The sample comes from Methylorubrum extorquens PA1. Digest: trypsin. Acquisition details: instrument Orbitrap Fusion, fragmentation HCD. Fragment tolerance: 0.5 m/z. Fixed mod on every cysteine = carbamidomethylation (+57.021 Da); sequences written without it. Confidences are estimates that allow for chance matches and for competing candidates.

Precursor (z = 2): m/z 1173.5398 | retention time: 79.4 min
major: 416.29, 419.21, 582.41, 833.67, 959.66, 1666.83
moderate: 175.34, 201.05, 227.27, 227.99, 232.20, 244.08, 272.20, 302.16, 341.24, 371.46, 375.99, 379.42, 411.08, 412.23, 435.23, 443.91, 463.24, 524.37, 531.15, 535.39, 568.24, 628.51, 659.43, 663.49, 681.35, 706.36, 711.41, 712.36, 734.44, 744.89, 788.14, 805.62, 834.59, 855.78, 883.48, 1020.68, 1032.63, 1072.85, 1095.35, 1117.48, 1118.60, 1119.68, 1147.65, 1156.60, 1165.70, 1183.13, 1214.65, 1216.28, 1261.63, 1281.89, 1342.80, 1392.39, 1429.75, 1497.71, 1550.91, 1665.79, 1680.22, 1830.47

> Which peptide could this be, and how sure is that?
#1 TGLFYVPTNHVCMDYEPFR | 99%

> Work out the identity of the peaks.
244.08 (a3) | 272.20 (b3) | 419.21 (y3 or b4) | 582.41 (b5) | 663.49 (b6-H2O) | 681.35 (b6) | 711.41 (y5) | 734.44 (y11^2) | 833.67 (y13^2) | 1117.48 (y8) | 1118.60 (y8 M+1) | 1665.79 (y13)

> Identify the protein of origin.
Putative PQQ-linked dehydrogenase (TK0001_4166, A0A2N9ATZ4), residues 431 to 449; the same sequence is also encoded elsewhere (other genes: 2).

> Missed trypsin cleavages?
Count: 0.

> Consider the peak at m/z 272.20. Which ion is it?
The signal at m/z 272.20 is annotated b3: the first 3 residues (TGL), charge 1+.